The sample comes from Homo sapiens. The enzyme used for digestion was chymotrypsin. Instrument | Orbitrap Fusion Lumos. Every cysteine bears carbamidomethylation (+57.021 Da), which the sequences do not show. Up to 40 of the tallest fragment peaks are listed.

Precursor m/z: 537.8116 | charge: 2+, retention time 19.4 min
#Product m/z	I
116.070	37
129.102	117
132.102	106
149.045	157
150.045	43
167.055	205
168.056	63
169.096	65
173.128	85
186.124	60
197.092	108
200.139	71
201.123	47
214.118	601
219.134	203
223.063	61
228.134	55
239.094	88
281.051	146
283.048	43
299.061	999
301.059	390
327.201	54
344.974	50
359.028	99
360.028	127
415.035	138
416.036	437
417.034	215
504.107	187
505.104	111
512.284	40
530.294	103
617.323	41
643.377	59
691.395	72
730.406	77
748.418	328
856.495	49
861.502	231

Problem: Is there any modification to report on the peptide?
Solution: No reportable modification.

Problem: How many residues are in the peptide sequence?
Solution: 11 residues long.

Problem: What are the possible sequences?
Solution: VNLGGSKSISI, 99%

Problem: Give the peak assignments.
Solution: 132.102 y1, 219.134 y2, 691.395 y7, 748.418 y8, 861.502 y9, 214.118 b2, 327.201 b3, 856.495 b9, 201.123 y2-H2O, 730.406 y8-H2O, 197.092 b2-NH3, 186.124 a2, 228.134 internal-LGG

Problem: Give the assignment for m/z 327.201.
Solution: You are looking at b3 at m/z 327.201, which corresponds to the first 3 residues (VNL), charge 1+.

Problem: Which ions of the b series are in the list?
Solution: b2, b3 and b9.

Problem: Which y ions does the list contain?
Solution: y1, y2, y7, y8 and y9.

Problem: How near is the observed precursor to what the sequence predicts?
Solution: Theoretical m/z = 537.8113, thus error = +0.5 ppm.